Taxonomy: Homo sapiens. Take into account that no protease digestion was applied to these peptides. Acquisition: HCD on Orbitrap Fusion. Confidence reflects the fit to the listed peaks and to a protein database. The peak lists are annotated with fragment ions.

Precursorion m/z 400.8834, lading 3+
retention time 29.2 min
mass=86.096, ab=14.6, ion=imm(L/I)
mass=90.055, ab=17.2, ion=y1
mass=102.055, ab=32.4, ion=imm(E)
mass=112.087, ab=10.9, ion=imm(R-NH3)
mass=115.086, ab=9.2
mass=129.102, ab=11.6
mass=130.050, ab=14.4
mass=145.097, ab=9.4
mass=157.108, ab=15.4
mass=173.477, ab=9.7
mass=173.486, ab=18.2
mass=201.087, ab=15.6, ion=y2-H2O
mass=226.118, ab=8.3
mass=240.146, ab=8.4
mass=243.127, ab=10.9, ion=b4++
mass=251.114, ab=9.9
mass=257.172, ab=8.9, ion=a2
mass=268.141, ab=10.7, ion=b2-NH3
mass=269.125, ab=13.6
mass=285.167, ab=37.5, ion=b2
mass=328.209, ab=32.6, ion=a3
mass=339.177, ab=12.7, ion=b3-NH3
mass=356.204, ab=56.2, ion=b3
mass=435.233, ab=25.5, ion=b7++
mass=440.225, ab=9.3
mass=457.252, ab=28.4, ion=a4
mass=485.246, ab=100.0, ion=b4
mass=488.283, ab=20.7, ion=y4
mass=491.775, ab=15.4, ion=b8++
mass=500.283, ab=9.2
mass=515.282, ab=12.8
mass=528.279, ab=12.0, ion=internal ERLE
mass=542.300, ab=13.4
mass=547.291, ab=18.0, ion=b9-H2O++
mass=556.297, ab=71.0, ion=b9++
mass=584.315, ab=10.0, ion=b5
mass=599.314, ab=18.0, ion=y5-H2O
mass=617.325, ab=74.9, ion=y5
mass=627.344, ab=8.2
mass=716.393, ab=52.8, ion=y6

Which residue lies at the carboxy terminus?
Alanine, written A.

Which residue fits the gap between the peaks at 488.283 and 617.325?
For a gap of 129.042, the match is glutamate (E), with residue mass 129.043.

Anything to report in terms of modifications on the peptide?
No.

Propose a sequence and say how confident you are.
RQAEVERLEA
Match probability: 0.99
Close rivals: -